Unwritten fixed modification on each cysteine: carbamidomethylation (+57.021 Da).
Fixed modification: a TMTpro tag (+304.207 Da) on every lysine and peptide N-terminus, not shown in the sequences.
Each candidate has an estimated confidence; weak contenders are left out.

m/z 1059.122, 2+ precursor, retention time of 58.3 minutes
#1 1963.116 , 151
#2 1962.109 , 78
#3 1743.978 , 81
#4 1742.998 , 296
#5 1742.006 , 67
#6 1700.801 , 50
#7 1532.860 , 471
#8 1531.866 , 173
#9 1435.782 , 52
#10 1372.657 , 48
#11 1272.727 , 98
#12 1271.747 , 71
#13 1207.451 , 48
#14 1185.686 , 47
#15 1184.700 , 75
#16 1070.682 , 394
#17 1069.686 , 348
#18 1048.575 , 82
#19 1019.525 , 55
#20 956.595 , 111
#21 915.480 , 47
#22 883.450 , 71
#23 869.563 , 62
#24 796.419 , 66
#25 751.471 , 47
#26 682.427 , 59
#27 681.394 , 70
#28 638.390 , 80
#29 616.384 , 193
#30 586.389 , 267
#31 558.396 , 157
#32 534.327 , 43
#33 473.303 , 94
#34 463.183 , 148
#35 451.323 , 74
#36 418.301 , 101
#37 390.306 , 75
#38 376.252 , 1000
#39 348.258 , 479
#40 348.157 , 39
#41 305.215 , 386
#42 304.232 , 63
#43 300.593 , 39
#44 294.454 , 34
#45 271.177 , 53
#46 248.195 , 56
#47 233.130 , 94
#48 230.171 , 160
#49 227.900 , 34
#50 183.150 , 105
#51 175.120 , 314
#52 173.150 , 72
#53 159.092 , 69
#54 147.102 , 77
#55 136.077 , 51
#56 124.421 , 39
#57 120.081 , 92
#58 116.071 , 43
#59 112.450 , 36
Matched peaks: 376.252 = b1 | 348.258 = a1 | 1532.860 = b12 | 1070.682 = y10 iso1 | 305.215 = cleaved tag | 1069.686 = y10 | 175.120 = y1 | 586.389 = b3 | 1531.866 = y14 | 558.396 = a3 | 463.183 = internal PYSD | 956.595 = y9 | 473.303 = b2 | 1048.575 = b7 | 1184.700 = y11 | 1271.747 = y12 | 1742.006 = y16 | 869.563 = y8 | 682.427 = y6-NH3 | 271.177 = y2-NH3 | 136.077 = immonium Y | 348.157 = internal PYS
Plausible peptides:
#1 APLPYSDISGLNALLLR, secure, 99%
Chemical formula: C91[13C]7H162N22[15N]2O27
Calculated mass: 2116.2217 Da
Matched intensity: 63%
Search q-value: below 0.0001
Protein: GPI-anchor transamidase component PIGS (Pigs, Q6PD26)
Neutral mass: 2116.229 Da
Residues the ladder does not order: P4-Y5, G10-N12, A13-L16

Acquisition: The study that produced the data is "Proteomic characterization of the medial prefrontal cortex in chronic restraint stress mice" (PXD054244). Source species: Mus musculus. Sample conditions: material: medial prefrontal cortex. Protease used: trypsin. Source instrument: Orbitrap Fusion Lumos.